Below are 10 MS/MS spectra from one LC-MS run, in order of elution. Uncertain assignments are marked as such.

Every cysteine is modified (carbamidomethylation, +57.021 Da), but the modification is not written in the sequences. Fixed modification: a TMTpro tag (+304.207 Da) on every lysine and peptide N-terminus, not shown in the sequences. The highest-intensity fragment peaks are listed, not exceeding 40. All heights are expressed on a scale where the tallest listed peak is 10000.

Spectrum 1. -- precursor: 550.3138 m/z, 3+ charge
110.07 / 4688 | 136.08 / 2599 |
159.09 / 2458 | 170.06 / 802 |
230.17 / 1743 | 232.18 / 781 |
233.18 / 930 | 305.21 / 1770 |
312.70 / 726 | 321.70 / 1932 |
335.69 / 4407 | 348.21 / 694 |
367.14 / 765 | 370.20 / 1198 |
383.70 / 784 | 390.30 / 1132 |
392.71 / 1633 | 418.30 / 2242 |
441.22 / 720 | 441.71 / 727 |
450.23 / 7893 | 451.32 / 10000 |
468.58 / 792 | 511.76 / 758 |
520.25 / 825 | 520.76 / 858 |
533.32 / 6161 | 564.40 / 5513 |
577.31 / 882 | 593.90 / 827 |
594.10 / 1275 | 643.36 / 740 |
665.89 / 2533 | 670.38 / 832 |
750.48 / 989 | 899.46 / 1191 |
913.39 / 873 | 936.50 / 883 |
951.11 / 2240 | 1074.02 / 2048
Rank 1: LN(deam)HNDWIK
How sure: 99%
Mods: deamidation on N2; Explained intensity: 66%; Cleavages seen: 7 of 7; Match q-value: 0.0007; Organism: Homo sapiens; Neutral mass: 1647.920 Da
Marked peaks: {"451.32": "y(1) +K", "564.40": "y(2) +I", "750.48": "y(3) +W", "418.30": "b(1) +L", "533.32": "b(2) +N(deam)", "670.38": "b(3) +H", "335.69": "b(3)^2+", "392.71": "b(4)^2+ +N", "899.46": "b(5) +D", "450.23": "b(5)^2+", "441.22": "b(5)-H2O^2+", "441.71": "b(5)-NH3^2+", "390.30": "a(1)", "367.14": "int. N(deam)HN", "110.07": "imm(H)", "159.09": "imm(W)", "305.21": "cleaved tag"}

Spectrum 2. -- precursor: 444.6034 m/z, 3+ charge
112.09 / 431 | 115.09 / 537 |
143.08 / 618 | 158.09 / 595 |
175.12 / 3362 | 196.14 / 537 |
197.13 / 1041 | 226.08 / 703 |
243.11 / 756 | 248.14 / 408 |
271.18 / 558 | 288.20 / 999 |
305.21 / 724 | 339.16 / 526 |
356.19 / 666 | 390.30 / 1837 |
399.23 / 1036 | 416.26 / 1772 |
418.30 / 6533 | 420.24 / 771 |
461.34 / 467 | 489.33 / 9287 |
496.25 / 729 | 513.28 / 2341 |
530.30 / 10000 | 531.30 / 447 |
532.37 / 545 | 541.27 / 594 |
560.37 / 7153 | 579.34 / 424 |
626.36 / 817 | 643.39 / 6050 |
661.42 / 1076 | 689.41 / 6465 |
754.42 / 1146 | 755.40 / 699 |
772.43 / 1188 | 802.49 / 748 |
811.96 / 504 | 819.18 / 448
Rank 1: LAAELNQLR
How sure: 99%
Mods: only the fixed ones; Explained intensity: 91%; Cleavages seen: 8 of 8; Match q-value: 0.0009; Organism: Homo sapiens; Neutral mass: 1330.788 Da
Marked peaks: {"175.12": "y(1) +R", "288.20": "y(2) +L", "416.26": "y(3) +Q", "530.30": "y(4) +N", "643.39": "y(5) +L", "772.43": "y(6) +E", "418.30": "b(1) +L", "489.33": "b(2) +A", "560.37": "b(3) +A", "689.41": "b(4) +E", "802.49": "b(5) +L", "158.09": "y(1)-NH3", "271.18": "y(2)-NH3", "399.23": "y(3)-NH3", "513.28": "y(4)-NH3", "626.36": "y(5)-NH3", "754.42": "y(6)-H2O", "755.40": "y(6)-NH3", "390.30": "a(1)", "461.34": "a(2)", "532.37": "a(3)", "661.42": "a(4)", "115.09": "int. AA-CO", "143.08": "int. AA", "243.11": "int. NQ", "356.19": "int. LNQ", "112.09": "imm(R-NH3)", "305.21": "cleaved tag"}

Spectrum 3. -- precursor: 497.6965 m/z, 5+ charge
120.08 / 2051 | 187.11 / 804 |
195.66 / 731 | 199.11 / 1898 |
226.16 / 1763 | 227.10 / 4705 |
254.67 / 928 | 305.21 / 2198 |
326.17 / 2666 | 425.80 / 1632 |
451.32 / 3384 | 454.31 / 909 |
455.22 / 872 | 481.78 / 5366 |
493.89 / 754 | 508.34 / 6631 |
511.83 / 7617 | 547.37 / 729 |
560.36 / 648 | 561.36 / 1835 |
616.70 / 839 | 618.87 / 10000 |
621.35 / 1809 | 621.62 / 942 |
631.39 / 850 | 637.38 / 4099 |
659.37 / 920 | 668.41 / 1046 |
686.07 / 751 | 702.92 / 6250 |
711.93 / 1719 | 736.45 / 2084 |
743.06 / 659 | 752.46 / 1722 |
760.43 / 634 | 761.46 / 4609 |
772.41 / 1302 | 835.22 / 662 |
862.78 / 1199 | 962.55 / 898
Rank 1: IKGDVDVSVPEVEGK selected as M+1
How sure: 99%
Mods: only the fixed ones; Explained intensity: 85%; Cleavages seen: 12 of 14; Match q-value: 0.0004; Organism: Homo sapiens; Neutral mass: 2483.446 Da (M+1 peak)
Marked peaks: {"451.32": "y(1) +K", "226.16": "y(1)^2+", "508.34": "y(2) +G", "254.67": "y(2)^2+", "637.38": "y(3) +E", "736.45": "y(4) +V", "962.55": "y(6) +PE", "481.78": "y(6)^2+", "425.80": "b(2)^2+ +IK", "454.31": "b(3)^2+ +G", "511.83": "b(4)^2+ +D", "561.36": "b(5)^2+ +V", "618.87": "b(6)^2+ +D", "668.41": "b(7)^2+ +V", "711.93": "b(8)^2+ +S", "761.46": "b(9)^2+ +V", "702.92": "b(8)-H2O^2+", "752.46": "b(9)-H2O^2+", "493.89": "precursor-H2O^5+", "621.62": "precursor^4+", "187.11": "int. VS", "199.11": "int. PE-CO", "227.10": "int. PE", "326.17": "int. VPE", "455.22": "int. PEVE", "305.21": "cleaved tag"}

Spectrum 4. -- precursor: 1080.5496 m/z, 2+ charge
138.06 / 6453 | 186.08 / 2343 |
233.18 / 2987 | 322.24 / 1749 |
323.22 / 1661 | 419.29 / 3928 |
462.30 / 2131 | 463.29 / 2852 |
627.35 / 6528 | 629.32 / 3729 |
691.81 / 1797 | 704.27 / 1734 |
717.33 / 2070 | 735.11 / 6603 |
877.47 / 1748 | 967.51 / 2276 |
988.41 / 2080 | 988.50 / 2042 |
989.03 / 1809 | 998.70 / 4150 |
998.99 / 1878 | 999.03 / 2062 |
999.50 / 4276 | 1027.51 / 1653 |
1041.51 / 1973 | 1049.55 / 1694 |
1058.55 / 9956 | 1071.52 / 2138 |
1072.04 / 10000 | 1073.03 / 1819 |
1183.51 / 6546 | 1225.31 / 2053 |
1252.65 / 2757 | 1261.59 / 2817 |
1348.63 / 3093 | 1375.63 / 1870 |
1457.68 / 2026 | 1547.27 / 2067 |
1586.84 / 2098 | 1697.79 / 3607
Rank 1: RSYVSSGEMMVGGLAPGR selected as M+2
How sure: 80%
Competing matches: something unlisted - 20%
Neutral mass: 2159.085 Da (M+2 peak)
Marked peaks: {"627.35": "y(7)", "988.50": "y(10) +MMV", "1261.59": "y(13) +SGE", "1348.63": "y(14) +S", "1697.79": "y(17) +SYV", "967.51": "b(6)-NH3"}

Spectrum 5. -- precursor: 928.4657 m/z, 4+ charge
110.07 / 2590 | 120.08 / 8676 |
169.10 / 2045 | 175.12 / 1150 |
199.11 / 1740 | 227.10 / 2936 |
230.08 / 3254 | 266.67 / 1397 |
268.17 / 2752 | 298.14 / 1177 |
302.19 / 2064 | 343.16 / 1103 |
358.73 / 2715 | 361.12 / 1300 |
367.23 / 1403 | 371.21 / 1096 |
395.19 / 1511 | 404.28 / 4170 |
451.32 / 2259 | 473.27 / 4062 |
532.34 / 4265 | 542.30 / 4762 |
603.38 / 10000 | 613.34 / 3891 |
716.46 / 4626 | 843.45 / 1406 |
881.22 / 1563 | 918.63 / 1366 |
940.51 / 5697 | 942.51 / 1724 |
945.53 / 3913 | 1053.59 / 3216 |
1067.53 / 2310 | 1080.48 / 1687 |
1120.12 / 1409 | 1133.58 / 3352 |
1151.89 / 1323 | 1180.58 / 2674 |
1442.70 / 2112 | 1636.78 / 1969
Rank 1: VQALNDMGFAPEPAVVMGHSGEDLPMVAPGNVR selected as M+1
How sure: 90%
Mods: only the fixed ones; Explained intensity: 73%; Cleavages seen: 12 of 32; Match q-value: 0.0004; Organism: Homo sapiens; Neutral mass: 3709.834 Da (M+1 peak)
Marked peaks: {"175.12": "y(1) +R", "542.30": "y(5)", "613.34": "y(6) +A", "843.45": "y(8) +MV", "940.51": "y(9) +P", "1053.59": "y(10) +L", "404.28": "b(1) +V", "532.34": "b(2) +Q", "603.38": "b(3) +A", "716.46": "b(4) +L", "945.53": "b(6) +ND", "1133.58": "b(8) +MG", "371.21": "y(3)-NH3", "169.10": "int. AP", "199.11": "int. PE-CO", "227.10": "int. PE", "230.08": "int. ND", "268.17": "int. PAV", "298.14": "int. APE", "343.16": "int. LND", "361.12": "int. NDM", "367.23": "int. PAVV", "395.19": "int. APEP", "110.07": "imm(H)", "120.08": "imm(F)"}

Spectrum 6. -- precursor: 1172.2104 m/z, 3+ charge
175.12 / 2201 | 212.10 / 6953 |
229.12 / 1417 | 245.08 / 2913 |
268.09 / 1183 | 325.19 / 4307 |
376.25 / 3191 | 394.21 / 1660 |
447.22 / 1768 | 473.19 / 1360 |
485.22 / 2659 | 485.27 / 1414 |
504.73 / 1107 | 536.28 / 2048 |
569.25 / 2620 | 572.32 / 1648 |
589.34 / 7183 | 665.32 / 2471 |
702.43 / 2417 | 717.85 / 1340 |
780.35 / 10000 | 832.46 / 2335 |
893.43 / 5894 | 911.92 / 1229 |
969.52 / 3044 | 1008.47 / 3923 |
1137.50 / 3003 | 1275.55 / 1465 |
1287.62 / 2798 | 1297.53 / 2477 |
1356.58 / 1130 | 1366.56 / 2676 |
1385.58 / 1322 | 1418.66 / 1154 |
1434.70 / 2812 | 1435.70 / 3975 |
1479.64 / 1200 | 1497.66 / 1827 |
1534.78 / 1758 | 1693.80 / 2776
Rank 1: ACEDIDECSLPNICVFGTCH(ox)NLPGLFR
How sure: 45%
Competing matches: ACEDIDECSLPNICVFGTCHNLP(ox)GLFR - 10%; something unlisted - 45%
Neutral mass: 3513.609 Da
Marked peaks (best match): {"175.12": "y(1) +R", "589.34": "y(5)", "702.43": "y(6) +L", "969.52": "y(8) +H(ox)N", "485.27": "y(8)^2+", "1287.62": "y(11) +GTC", "1434.70": "y(12) +F", "717.85": "y(12)^2+", "1693.80": "y(14) +CV", "376.25": "b(1) +A", "536.28": "b(2) +C", "665.32": "b(3) +E", "780.35": "b(4) +D", "893.43": "b(5) +I", "1008.47": "b(6) +D", "1137.50": "b(7) +E", "1297.53": "b(8) +C", "1497.66": "b(10) +SL", "572.32": "y(5)-NH3", "1366.56": "b(9)-H2O", "1479.64": "b(10)-H2O", "212.10": "int. PN", "229.12": "int. DI", "245.08": "int. ED", "325.19": "int. LPN", "473.19": "int. EDID", "485.22": "int. PNIC", "1435.70": "y(12) 13C"}

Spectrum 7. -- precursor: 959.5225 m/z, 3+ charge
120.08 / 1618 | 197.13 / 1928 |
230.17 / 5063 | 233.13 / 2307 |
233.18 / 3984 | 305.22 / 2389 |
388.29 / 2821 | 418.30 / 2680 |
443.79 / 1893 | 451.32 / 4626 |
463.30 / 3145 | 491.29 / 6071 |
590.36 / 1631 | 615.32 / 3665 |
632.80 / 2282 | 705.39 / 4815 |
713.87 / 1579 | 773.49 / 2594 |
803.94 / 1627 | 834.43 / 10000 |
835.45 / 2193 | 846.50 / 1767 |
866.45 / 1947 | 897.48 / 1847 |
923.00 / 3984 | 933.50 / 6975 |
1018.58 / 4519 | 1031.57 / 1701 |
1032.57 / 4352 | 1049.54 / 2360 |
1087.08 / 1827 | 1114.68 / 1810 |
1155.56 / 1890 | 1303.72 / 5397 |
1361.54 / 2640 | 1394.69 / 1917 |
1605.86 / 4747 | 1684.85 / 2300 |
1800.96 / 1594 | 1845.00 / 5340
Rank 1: WVDEVVPAAPYVTTLETLDK with a sodium ion in place of a proton (+21.982 Da) (unlocalised)
How sure: 40%
Competing matches: something unlisted - 60%
Neutral mass: 2875.546 Da
Marked peaks: {"451.32": "y(1) +K", "1605.86": "y(11)", "1845.00": "y(14) +PAA", "923.00": "y(14)^2+", "491.29": "b(1) +W", "590.36": "b(2) +V", "705.39": "b(3) +D", "834.43": "b(4) +E", "933.50": "b(5) +V", "1032.57": "b(6) +V", "463.30": "a(1)", "197.13": "int. VP"}

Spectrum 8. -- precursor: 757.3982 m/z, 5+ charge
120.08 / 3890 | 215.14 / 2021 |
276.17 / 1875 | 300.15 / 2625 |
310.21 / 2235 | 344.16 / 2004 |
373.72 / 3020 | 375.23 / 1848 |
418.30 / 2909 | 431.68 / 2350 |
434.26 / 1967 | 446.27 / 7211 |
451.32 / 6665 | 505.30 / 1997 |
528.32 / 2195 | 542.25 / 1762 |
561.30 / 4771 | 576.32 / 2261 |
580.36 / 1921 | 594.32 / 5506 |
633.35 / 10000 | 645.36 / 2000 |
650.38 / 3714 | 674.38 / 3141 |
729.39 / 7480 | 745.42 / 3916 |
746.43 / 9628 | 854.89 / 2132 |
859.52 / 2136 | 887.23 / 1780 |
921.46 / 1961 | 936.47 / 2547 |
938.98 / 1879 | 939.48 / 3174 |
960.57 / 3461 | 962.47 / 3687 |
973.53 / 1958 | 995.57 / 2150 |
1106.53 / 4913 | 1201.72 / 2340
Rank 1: EAQLLTLQNTSEFDILVIGGGATGSGCALDAVTR selected as M+1
How sure: 90%
Mods: only the fixed ones; Explained intensity: 54%; Cleavages seen: 15 of 33; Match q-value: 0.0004; Organism: Homo sapiens; Neutral mass: 3781.955 Da (M+1 peak)
Marked peaks: {"276.17": "y(2) +TR", "375.23": "y(3) +V", "446.27": "y(4) +A", "561.30": "y(5) +D", "674.38": "y(6) +L", "745.42": "y(7) +A", "962.47": "y(9) +GC", "1106.53": "y(11) +GS", "434.26": "b(1) +E", "505.30": "b(2) +A", "633.35": "b(3) +Q", "746.43": "b(4) +L", "859.52": "b(5) +L", "960.57": "b(6) +T", "1201.72": "b(8) +LQ", "215.14": "int. LT", "300.15": "int. ALD", "344.16": "int. QNT", "120.08": "imm(F)"}

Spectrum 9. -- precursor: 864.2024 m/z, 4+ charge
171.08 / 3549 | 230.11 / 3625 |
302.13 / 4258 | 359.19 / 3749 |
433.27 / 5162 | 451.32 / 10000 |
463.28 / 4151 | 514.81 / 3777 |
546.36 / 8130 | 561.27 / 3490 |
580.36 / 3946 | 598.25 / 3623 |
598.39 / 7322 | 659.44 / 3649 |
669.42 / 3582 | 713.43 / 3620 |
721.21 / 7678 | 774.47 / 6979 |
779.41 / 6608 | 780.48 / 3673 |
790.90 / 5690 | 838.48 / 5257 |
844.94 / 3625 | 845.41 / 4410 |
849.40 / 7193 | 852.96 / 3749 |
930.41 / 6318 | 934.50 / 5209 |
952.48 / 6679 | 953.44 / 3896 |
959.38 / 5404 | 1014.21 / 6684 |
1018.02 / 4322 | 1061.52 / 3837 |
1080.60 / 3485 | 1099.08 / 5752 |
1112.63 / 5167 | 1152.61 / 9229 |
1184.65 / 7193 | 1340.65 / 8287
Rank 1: QLLDCDTPSVDLEMIDVHVLADAFK selected as M+1
How sure: 90%
Mods: only the fixed ones; Explained intensity: 28%; Cleavages seen: 8 of 24; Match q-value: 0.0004; Organism: Homo sapiens; Neutral mass: 3452.780 Da (M+1 peak)
Marked peaks: {"451.32": "y(1) +K", "598.39": "y(2) +F", "669.42": "y(3) +A", "433.27": "b(1) +Q", "546.36": "b(2) +L", "659.44": "b(3) +L", "774.47": "b(4) +D", "934.50": "b(5) +C", "838.48": "y(5)-NH3", "302.13": "int. SVD"}

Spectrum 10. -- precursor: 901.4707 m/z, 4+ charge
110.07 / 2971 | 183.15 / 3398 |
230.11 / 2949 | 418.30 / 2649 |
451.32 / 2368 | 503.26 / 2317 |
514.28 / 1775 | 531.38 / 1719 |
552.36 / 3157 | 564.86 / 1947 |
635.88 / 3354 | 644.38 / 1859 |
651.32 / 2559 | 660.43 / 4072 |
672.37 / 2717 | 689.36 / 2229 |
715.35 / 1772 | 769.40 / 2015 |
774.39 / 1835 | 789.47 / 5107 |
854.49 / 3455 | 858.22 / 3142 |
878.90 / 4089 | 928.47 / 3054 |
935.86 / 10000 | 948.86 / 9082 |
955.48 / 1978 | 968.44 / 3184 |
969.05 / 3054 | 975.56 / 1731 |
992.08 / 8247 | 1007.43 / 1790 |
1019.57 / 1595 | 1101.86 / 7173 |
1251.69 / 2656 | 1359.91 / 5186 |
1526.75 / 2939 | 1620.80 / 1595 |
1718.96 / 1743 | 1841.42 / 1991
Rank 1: LLEETQLDMNEFDNLLQPIIDTCTK selected as M+1
How sure: 90%
Mods: only the fixed ones; Explained intensity: 20%; Cleavages seen: 9 of 24; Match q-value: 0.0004; Organism: Homo sapiens; Neutral mass: 3601.854 Da (M+1 peak)
Marked peaks: {"451.32": "y(1) +K", "552.36": "y(2) +T", "928.47": "y(5) +DTC", "1251.69": "y(8) +PII", "418.30": "b(1) +L", "531.38": "b(2) +L", "660.43": "b(3) +E", "789.47": "b(4) +E", "1620.80": "b(11)"}

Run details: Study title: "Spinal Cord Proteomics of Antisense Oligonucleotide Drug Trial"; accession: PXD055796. Biological source: Homo sapiens. Experimental condition: run type: fraction series; material: spinal cord tissue; extract: high-pH reversed-phase peptide fraction; fraction: 86. Protease used: trypsin. Setup: Orbitrap Astral, HCD.